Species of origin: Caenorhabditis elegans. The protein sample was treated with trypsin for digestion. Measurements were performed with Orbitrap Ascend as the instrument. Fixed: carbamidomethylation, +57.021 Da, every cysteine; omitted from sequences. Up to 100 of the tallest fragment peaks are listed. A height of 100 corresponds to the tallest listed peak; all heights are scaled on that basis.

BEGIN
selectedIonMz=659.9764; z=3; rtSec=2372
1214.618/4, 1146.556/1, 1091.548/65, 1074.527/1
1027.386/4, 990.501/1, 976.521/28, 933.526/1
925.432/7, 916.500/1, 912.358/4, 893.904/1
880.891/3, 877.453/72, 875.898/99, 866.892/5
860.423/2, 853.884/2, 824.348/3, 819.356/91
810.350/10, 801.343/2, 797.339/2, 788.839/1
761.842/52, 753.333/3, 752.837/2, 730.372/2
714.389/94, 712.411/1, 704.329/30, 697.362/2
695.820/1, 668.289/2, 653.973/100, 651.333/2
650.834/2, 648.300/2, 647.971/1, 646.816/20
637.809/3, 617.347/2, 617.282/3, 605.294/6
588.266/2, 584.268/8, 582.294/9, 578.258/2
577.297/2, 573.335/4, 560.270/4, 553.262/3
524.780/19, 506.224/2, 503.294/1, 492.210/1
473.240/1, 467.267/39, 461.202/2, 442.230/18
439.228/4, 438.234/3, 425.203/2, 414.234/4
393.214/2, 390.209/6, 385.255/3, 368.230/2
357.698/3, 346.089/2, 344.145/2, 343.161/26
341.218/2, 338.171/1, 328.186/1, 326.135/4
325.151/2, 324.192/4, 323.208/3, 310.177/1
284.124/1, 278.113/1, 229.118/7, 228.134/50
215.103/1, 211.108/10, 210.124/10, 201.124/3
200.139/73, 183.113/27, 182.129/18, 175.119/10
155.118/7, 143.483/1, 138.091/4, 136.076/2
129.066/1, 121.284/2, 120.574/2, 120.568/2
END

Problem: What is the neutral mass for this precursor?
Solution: Neutral mass: 1976.907 Da; formula: (m/z − 1.00728) × 3.

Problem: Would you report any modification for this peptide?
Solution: No modifications to list.

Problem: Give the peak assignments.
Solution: 175.119 is y1; 385.255 is y3; 573.335 is y5; 933.526 is y8; 467.267 is y8(2+); 524.780 is y9(2+); 582.294 is y10(2+); 646.816 is y11(2+); 704.329 is y12(2+); 761.842 is y13(2+); 819.356 is y14(2+); 875.898 is y15(2+); 584.268 is y15(3+); 925.432 is y16(2+); 228.134 is b2; 341.218 is b3; 797.339 is b14(2+); 368.230 is y3-NH3; 712.411 is y6-NH3; 916.500 is y8-NH3; 1146.556 is y10-NH3; 637.809 is y11-H2O(2+); 695.820 is y12-NH3(2+); 752.837 is y13-H2O(2+); 753.333 is y13-NH3(2+); 810.350 is y14-H2O(2+); 866.892 is y15-H2O(2+); 210.124 is b2-H2O; 211.108 is b2-NH3; 323.208 is b3-H2O; 324.192 is b3-NH3; 438.234 is b4-H2O; 553.262 is b5-H2O; 668.289 is b6-H2O; 912.358 is b8-H2O; 1027.386 is b9-H2O; 200.139 is a2; 653.973 is prec-H2O(3+); 201.124 is int. LD-CO; 229.118 is int. LD; 328.186 is int. VLD; 344.145 is int. LDD; 346.089 is int. DDD

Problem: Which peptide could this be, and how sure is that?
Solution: {"QVLDDDEDDGFRSTPLR": "very strong"}